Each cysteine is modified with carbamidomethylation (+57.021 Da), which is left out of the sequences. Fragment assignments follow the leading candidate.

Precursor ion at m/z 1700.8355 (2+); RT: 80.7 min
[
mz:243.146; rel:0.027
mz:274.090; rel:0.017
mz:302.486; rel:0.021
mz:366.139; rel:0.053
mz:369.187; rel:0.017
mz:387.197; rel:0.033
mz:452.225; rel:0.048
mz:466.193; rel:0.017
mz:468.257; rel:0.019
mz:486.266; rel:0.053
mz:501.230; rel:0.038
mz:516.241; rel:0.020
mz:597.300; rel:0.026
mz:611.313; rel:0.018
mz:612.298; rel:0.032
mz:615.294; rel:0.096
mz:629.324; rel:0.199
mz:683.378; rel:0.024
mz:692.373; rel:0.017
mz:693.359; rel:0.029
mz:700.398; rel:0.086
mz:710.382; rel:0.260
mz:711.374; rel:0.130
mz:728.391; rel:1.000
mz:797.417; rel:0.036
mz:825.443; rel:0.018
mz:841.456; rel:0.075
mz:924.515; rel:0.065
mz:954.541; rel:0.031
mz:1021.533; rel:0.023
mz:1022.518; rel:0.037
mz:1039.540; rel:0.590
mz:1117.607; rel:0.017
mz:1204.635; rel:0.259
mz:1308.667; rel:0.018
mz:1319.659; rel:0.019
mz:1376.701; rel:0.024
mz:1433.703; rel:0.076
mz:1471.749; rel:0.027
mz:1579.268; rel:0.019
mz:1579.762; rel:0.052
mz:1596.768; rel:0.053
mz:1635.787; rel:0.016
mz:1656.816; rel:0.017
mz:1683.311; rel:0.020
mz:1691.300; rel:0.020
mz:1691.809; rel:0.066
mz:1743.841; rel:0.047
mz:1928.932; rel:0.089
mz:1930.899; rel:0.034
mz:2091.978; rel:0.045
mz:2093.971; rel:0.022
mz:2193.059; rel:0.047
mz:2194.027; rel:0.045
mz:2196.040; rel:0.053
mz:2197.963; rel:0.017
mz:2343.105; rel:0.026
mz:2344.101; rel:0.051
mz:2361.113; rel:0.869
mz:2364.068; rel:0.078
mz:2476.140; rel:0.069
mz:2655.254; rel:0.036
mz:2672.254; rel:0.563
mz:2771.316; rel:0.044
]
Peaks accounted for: none made
Leading candidate: unidentified

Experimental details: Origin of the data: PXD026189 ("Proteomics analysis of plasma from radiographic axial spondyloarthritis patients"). Species sampled: Homo sapiens. Experimental condition: material: depleted plasma; time: baseline; treatment: none (pre-treatment); clinical group: axial spondyloarthritis, non-responder. The proteins were cleaved with trypsin. Run on Q Exactive HF.